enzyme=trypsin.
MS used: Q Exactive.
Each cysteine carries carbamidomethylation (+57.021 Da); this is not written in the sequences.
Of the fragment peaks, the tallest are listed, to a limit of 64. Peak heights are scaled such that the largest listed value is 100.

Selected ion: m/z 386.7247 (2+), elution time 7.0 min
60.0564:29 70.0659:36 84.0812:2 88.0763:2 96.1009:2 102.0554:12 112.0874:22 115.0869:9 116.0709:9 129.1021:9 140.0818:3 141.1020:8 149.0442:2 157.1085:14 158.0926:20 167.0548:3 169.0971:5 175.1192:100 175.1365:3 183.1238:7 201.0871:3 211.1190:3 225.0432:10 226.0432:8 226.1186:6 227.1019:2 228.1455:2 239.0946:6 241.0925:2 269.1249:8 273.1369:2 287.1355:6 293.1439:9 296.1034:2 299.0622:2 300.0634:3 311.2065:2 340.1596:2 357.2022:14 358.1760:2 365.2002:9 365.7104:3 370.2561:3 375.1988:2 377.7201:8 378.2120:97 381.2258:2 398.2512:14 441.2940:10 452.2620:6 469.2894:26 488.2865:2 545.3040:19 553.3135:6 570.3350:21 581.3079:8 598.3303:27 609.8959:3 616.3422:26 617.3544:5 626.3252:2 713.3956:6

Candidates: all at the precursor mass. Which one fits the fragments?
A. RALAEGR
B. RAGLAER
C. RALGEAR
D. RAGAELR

Option B: RAGLAER. Count of matched b and y ions: 5 for A, 9 for B, 7 for C and 6 for D.

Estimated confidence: 99%
Fragment annotation:
175.1192 y(1)
378.2120 p-NH3++
598.3303 b(6)
469.2894 b(5)
616.3422 y(6)
112.0874 imm(R-NH3)
570.3350 a(6)
158.0926 y(1)-NH3
545.3040 y(5)
398.2512 b(4)
157.1085 y(1)-H2O
102.0554 imm(E)
441.2940 a(5)
581.3079 b(6)-NH3
377.7201 p-H2O++
452.2620 b(5)-NH3
287.1355 y(2)-NH3
211.1190 b(2)-NH3
370.2561 a(4)
201.0871 AE internal
375.1988 y(3)
358.1760 y(3)-NH3
381.2258 b(4)-NH3
228.1455 b(2)
488.2865 y(4)